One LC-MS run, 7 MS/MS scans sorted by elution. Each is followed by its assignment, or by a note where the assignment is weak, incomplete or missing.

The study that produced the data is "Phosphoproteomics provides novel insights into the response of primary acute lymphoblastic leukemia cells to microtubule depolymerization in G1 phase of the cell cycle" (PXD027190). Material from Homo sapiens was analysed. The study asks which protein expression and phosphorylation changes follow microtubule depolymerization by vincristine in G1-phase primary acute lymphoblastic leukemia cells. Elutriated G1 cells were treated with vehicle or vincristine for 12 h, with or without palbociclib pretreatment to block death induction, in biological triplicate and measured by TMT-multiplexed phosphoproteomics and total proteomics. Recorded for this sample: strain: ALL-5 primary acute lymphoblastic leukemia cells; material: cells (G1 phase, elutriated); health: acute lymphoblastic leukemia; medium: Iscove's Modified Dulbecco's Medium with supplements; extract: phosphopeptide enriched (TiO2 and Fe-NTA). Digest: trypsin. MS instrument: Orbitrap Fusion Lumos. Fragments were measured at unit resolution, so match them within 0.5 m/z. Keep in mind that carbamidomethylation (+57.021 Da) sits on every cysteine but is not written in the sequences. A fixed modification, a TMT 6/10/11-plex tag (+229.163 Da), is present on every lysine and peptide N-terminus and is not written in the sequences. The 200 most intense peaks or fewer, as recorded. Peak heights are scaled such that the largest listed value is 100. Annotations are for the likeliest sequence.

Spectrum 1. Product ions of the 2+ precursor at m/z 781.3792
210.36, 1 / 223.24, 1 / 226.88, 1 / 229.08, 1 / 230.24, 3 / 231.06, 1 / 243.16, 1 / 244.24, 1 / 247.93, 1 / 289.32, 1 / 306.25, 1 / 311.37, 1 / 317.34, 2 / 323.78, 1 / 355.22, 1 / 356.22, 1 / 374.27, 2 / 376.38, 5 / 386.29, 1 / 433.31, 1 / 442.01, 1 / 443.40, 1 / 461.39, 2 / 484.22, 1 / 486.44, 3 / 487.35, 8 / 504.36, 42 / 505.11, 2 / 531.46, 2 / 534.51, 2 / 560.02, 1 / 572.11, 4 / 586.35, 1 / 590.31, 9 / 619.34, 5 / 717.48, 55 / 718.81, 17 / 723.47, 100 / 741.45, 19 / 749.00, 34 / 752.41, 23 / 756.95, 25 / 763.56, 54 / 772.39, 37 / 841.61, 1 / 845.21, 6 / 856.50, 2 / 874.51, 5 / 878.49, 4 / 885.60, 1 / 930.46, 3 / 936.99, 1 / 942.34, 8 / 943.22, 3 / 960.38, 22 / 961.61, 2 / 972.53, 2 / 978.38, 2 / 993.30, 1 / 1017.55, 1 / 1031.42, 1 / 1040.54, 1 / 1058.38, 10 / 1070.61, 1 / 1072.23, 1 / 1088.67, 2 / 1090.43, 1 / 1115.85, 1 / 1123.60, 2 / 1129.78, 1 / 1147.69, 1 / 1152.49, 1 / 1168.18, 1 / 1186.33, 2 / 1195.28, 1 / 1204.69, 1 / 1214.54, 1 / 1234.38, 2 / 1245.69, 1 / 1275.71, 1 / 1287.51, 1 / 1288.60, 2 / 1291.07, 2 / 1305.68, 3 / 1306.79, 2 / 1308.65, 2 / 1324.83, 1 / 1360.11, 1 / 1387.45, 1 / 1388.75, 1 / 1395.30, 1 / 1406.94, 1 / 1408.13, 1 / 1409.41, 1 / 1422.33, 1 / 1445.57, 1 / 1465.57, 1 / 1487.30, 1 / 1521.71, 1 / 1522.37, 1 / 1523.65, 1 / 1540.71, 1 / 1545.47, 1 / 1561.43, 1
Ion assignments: 504.36: y2 | 772.39: precursor-H2O++ | 960.38: b8-H3PO4 | 1058.38: b8 | 590.31: b4 | 487.35: y2-NH3 | 619.34: y3 | 874.51: y6-H3PO4 | 376.38: y1 | 486.44: y2-H2O | 1088.67: b9-H3PO4 | 317.34: b1 | 461.39: b3
Plausible peptides:
1. SGSESS(ph)VDQK (confidence 60%)
2. SGSES(ph)SVDQK (confidence 35%)
The fragments leave the site open.
From protein: Serine/arginine repetitive matrix protein 2 (SRRM2, Q9UQ35); Taxon: Homo sapiens; Precursor neutral mass: 1560.744 Da

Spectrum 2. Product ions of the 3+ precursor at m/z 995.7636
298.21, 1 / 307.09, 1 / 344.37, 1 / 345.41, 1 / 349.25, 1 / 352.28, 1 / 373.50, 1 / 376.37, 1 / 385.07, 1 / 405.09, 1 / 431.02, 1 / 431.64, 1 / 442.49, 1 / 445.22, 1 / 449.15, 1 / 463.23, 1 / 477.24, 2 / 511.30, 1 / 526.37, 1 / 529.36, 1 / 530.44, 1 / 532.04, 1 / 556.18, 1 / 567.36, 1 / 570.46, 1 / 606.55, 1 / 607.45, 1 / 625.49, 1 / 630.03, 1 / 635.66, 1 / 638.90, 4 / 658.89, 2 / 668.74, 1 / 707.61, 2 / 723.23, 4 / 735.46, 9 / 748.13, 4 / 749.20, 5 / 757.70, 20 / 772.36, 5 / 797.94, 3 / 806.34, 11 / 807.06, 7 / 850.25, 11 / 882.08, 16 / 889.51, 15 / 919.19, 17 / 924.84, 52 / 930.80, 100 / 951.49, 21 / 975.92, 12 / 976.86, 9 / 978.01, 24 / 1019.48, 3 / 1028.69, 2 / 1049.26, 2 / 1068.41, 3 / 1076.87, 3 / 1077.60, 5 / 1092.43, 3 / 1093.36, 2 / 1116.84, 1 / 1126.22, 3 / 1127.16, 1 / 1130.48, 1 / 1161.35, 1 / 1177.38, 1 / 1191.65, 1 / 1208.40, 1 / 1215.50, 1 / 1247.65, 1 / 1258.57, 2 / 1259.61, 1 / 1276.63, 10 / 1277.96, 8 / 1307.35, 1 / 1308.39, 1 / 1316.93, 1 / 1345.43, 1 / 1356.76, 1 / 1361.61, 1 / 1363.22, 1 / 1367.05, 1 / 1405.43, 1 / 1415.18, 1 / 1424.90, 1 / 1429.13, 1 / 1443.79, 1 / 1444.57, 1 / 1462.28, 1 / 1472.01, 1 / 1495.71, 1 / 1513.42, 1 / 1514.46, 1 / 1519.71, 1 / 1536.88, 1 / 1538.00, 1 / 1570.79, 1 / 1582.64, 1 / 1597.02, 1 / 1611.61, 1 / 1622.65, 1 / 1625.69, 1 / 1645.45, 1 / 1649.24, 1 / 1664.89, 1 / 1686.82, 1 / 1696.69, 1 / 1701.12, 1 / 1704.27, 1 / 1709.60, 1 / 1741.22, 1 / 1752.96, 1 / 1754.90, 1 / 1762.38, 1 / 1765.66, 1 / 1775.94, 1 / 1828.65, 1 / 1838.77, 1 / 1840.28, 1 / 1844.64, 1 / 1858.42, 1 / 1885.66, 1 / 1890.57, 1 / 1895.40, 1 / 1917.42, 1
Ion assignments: 889.51: b6 | 806.34: b12-H3PO4++ | 850.25: y5 | 1276.63: y9 | 735.46: y4 | 1277.96: y19++ | 723.23: b11-H3PO4++ | 748.13: y17-H3PO4+++ | 638.90: y9++ | 1092.43: y7 | 1126.22: b17++ | 1019.48: b16-H3PO4++ | 1076.87: b17-H3PO4++ | 1068.41: b16++ | 477.24: y2 | 1093.36: y7 13C
Plausible peptides:
1. NSSQQDNS(ph)SRES(ph)PSLEDEETK (confidence 45%)
2. NSSQQDNSS(ph)RES(ph)PSLEDEETK (confidence 35%)
The fragments leave the site open.
Precursor neutral mass: 2984.269 Da

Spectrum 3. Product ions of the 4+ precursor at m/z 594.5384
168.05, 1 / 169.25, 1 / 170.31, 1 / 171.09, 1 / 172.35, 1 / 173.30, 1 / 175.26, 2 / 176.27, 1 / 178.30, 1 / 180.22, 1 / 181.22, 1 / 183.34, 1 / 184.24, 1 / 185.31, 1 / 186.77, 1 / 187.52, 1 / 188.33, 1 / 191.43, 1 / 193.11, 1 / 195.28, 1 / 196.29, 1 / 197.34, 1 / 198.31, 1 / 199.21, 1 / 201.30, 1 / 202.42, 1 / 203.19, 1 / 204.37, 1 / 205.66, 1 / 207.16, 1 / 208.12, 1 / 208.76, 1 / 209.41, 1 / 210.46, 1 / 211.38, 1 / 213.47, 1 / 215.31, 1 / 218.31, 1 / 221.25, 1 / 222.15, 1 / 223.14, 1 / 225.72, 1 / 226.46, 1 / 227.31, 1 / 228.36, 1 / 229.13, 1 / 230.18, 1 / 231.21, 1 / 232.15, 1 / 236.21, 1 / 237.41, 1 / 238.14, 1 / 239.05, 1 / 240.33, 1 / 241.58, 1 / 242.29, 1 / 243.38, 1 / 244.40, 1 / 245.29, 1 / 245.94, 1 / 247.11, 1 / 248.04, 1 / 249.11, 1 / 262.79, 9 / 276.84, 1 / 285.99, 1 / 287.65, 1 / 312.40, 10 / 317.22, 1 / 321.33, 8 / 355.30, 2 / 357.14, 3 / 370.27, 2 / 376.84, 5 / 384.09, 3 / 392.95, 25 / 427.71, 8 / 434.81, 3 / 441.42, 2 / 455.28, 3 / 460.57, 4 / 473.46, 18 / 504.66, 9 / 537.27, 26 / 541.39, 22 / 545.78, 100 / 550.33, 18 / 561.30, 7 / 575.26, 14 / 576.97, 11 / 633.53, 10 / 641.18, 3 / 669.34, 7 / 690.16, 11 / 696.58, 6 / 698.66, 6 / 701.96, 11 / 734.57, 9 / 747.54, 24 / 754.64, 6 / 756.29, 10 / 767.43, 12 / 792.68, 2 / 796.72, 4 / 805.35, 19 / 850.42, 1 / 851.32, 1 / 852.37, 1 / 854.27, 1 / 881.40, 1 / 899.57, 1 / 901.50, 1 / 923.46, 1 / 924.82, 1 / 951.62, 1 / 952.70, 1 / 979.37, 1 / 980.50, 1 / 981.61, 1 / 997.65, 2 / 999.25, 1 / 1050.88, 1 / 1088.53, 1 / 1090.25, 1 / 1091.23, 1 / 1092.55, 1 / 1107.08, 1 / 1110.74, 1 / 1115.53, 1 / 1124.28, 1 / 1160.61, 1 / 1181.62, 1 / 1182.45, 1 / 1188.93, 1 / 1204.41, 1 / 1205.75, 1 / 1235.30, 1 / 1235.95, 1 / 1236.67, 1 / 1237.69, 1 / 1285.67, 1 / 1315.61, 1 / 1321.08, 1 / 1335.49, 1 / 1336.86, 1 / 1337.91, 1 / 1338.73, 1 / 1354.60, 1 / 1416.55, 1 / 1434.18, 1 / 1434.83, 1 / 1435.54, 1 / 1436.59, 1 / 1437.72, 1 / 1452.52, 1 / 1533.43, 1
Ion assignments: 537.27: y13+++ | 392.95: y6++ or y9-H2O+++ | 747.54: b12-H3PO4++ | 805.35: y13++ or y14-H3PO4++ | 767.43: b5 or y6-NH3 | 701.96: b17-H3PO4+++ | 690.16: y11++ | 633.53: y10++ | 756.29: y13-H3PO4++ | 734.57: b17+++ | 754.64: y12++ | 460.57: y11+++ | 641.18: y11-H3PO4++ | 434.81: b6++
Plausible peptides:
1. SSS(ph)PVTELASRS(ph)PIRQDR (confidence 60%)
2. SS(ph)SPVTELASRS(ph)PIRQDR (confidence 15%)
3. S(ph)SSPVTELASRS(ph)PIRQDR (confidence 15%)
4. SSS(ph)PVTELAS(ph)RSPIRQDR (confidence 5%)
The fragments leave the site open.
From protein: Serine/arginine repetitive matrix protein 2 (SRRM2, Q9UQ35); Taxon: Homo sapiens; Precursor neutral mass: 2374.124 Da

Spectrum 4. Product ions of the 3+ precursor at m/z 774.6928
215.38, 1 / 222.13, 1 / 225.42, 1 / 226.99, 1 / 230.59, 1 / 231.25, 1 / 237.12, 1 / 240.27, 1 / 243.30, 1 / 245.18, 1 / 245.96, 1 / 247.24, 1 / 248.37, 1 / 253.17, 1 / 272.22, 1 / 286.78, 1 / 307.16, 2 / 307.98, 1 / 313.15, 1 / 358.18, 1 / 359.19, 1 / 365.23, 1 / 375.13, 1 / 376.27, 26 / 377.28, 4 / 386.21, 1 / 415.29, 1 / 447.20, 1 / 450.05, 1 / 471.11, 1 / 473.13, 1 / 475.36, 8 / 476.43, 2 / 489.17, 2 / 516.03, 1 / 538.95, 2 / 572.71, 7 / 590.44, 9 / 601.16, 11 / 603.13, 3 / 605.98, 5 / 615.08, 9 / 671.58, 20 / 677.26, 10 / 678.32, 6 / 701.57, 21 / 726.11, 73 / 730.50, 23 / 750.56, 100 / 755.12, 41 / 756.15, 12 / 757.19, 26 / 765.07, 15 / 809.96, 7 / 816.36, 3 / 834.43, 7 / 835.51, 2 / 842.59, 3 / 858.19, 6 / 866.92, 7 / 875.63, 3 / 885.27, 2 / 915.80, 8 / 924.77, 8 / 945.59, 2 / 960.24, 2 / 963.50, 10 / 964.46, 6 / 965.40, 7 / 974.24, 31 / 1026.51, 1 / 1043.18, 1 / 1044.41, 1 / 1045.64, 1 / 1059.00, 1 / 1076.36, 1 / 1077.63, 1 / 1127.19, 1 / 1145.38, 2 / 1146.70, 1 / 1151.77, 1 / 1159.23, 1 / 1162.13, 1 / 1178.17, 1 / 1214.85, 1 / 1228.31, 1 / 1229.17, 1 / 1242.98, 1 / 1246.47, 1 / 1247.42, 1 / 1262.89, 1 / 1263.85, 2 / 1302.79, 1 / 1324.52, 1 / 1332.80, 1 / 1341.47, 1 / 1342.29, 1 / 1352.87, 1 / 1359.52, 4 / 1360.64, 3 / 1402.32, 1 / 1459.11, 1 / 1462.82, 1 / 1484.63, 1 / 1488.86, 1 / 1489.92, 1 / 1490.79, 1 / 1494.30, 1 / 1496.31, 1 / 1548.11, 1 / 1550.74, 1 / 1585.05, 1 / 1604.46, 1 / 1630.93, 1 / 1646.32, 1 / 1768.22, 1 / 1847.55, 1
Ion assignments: 974.24: b15++ | 376.27: y1 | 671.58: b10-H2O++ | 963.50: y6 | 615.08: b9-H2O++ | 590.44: y3 | 915.80: b14-H2O++ or b14-NH3++ | 475.36: y2 | 924.77: b14++ or b15-H3PO4++ | 834.43: y5 | 866.92: b13++ | 964.46: y6 13C | 1359.52: b10 | 377.28: y1 13C | 1360.64: b10 13C | 816.36: y5-H2O | 875.63: b14-H3PO4++ | 835.51: y5 13C | 1145.38: b8 | 476.43: y2 13C | 538.95: y7++ | 945.59: y6-H2O
Plausible peptides:
1. ES(ph)TESSNTTIEDEDVK (confidence 50%)
2. ESTES(ph)SNTTIEDEDVK (confidence 20%)
3. EST(ph)ESSNTTIEDEDVK (confidence 10%)
4. ESTESS(ph)NTTIEDEDVK (confidence 10%)
The fragments leave the site open.
From protein: Calcium/calmodulin-dependent protein kinase type II subunit delta (CAMK2D, Q13557); Taxon: Homo sapiens; Precursor neutral mass: 2321.057 Da

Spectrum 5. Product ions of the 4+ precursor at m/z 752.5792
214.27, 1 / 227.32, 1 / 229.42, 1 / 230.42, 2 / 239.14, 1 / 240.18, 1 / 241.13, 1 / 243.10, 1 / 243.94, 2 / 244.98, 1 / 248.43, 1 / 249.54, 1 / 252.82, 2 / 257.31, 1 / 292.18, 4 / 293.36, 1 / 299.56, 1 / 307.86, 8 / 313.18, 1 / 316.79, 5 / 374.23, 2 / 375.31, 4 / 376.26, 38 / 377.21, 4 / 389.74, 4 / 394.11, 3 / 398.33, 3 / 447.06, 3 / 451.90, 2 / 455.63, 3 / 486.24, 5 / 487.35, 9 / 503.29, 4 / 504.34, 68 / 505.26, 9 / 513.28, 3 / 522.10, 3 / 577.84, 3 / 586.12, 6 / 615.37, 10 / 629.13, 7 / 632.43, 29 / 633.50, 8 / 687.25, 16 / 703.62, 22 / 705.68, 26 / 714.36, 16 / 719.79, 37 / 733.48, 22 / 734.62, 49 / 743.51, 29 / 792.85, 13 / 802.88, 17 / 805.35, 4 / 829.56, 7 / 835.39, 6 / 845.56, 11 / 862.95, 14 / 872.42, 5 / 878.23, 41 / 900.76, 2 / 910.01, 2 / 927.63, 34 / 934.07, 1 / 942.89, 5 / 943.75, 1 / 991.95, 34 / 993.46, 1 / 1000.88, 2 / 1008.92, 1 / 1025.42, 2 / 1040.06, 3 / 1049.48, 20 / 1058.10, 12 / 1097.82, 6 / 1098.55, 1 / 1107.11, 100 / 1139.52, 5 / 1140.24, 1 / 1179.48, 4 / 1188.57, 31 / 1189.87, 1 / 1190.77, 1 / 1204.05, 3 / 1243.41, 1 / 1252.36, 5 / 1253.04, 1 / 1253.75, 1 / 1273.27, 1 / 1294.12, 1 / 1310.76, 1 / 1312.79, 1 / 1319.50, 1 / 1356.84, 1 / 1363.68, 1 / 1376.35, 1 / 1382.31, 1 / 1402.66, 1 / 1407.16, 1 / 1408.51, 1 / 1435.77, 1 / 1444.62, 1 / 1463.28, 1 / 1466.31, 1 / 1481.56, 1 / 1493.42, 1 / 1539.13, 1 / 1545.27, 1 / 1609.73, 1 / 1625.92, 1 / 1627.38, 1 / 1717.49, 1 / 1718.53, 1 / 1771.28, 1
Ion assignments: 1107.11: b14++ | 504.34: y2 | 878.23: b11-H3PO4++ | 376.26: y1 | 991.95: b12++ | 927.63: b11++ | 1188.57: b15++ | 632.43: y3 | 1049.48: b13++ | 862.95: b10++ | 1058.10: b14-H3PO4++ | 615.37: y3-NH3 | 505.26: y2 13C | 487.35: y2-NH3 | 633.50: y3 13C | 1097.82: b14-H2O++ | 316.79: y3++ | 1252.36: b16++ | 942.89: b12-H3PO4++ | 1139.52: b15-H3PO4++ | 805.35: b9++ | 1179.48: b15-H2O++ | 377.21: y1 13C | 513.28: y6++ | 577.84: y7++ | 398.33: y4++ | 1000.88: b13-H3PO4++ | 252.82: y2++ | 451.90: b4++
Plausible peptides:
1. KSLDS(ph)DES(ph)EDEEDDYQQK (confidence 80%)
2. KS(ph)LDSDES(ph)EDEEDDYQQK (confidence 10%)
3. KS(ph)LDS(ph)DESEDEEDDYQQK (confidence 10%)
The fragments leave the site open.
From protein: 28 kDa heat- and acid-stable phosphoprotein (PDAP1, Q13442); Taxon: Homo sapiens; Precursor neutral mass: 3006.288 Da

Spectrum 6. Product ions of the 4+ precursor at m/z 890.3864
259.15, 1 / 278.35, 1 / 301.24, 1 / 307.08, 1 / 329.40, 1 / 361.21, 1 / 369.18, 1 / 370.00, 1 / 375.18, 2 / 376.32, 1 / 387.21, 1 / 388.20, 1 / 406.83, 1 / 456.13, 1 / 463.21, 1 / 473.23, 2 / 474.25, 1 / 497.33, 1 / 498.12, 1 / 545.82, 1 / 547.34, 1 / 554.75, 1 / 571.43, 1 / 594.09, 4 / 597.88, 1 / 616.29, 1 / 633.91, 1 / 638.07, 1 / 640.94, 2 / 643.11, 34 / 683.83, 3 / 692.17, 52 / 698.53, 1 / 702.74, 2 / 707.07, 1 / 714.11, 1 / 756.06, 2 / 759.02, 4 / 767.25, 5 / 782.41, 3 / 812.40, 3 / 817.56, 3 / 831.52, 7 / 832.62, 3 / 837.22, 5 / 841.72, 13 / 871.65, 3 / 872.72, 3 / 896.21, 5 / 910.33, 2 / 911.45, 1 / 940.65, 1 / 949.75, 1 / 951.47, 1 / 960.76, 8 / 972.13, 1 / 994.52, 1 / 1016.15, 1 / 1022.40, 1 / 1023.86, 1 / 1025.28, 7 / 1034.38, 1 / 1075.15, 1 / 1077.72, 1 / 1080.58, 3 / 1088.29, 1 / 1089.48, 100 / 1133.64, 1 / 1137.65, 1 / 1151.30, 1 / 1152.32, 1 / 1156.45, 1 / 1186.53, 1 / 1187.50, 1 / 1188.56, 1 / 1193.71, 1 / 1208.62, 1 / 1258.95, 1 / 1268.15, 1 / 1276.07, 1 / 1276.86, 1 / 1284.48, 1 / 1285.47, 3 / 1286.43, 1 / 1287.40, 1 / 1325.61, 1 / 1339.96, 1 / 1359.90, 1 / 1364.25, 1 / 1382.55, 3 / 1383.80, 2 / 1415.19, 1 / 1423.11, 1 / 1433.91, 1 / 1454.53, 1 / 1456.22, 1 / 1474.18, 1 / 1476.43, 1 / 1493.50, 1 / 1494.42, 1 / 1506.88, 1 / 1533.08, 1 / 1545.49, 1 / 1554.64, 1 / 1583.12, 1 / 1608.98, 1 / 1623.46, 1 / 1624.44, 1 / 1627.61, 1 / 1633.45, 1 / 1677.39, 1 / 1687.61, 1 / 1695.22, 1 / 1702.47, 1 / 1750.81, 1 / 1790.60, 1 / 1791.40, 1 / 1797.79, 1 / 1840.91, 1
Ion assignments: 1089.48: b13++ | 692.17: y12++ | 643.11: y12-H3PO4++ or y11++ | 960.76: b11++ | 1025.28: b12++ | 831.52: b9++ | 896.21: b10++ | 767.25: b8++ | 594.09: y11-H3PO4++ | 812.40: y8-H3PO4 | 1382.55: y12 | 1285.47: y11 | 702.74: b7++ | 473.23: y4-NH3 | 1286.43: y11 13C | 474.25: y4-NH3 13C
Plausible peptides:
1. KWENEEEEEEEEQPPPT(ph)PVS(ph)GEEGR (confidence 99%)
Chemical formula: C139[13C]8H224N34[15N]2O62P2; Precursor mass error: -0.0 ppm; Bond coverage: 8 of 24; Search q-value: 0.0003; From protein: Voltage-gated hydrogen channel 1 (HVCN1, Q96D96); Taxon: Homo sapiens; Precursor neutral mass: 3557.516 Da

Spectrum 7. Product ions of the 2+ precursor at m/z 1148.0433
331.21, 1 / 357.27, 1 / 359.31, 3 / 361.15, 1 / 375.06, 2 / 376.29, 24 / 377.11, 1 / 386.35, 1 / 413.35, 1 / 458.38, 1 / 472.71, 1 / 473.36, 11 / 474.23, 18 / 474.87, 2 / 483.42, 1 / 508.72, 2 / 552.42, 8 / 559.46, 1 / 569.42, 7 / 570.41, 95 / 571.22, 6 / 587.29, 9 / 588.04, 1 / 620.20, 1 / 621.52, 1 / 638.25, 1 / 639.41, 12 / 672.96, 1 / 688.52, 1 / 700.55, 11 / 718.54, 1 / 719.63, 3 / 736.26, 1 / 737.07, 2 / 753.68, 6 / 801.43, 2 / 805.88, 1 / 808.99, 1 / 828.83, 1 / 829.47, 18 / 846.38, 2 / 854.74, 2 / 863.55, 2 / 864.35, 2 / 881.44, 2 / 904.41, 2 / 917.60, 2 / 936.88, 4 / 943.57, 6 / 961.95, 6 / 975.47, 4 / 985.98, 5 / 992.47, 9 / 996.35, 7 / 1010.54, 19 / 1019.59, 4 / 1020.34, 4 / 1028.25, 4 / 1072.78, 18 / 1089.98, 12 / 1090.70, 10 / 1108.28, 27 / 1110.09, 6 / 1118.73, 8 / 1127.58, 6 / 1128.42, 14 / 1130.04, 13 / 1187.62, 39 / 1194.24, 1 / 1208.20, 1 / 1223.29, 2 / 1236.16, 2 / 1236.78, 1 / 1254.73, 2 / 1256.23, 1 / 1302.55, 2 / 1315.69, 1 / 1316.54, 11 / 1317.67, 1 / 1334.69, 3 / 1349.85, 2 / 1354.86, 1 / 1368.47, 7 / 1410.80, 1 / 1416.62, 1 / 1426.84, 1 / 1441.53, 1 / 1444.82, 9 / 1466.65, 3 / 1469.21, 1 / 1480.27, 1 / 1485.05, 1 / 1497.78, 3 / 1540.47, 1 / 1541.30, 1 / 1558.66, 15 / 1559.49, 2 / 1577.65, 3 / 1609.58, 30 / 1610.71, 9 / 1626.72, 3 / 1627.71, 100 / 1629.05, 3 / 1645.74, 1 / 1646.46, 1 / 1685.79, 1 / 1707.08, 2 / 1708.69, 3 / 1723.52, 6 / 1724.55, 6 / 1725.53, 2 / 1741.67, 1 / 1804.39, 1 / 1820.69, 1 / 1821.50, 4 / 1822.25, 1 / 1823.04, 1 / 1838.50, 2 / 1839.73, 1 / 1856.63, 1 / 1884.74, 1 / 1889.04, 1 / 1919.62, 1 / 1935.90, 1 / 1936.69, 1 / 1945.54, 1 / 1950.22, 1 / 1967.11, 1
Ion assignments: 1627.71: b12-H3PO4 | 570.41: y3 | 1187.62: b8 | 376.29: y1 | 1010.54: y7-H3PO4 | 474.23: b2 | 829.47: b5 | 1558.66: b11 | 639.41: y4-H3PO4 | 700.55: b4 | 473.36: y2 | 1316.54: b9 | 1444.82: b10 | 587.29: b3 | 552.42: y3-H2O | 569.42: b3-H2O | 943.57: b6 | 571.22: y3 13C | 1497.78: y11-H3PO4 | 1466.65: y10 | 1577.65: y11-H2O | 1334.69: y9-H2O | 1559.49: b11 13C | 881.44: y6-H3PO4 | 801.43: a5 | 1254.73: y9-H3PO4 | 377.11: y1 13C | 1317.67: b9 13C
Plausible peptides:
1. EDILENEDEQNS(ph)PPK (confidence 99%)
Chemical formula: C88[13C]8H154N21[15N]2O39P; Precursor mass error: -0.0 ppm; Bond coverage: 12 of 14; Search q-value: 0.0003; From protein: Sister chromatid cohesion protein PDS5 homolog B (PDS5B, Q9NTI5); Taxon: Homo sapiens; Precursor neutral mass: 2294.072 Da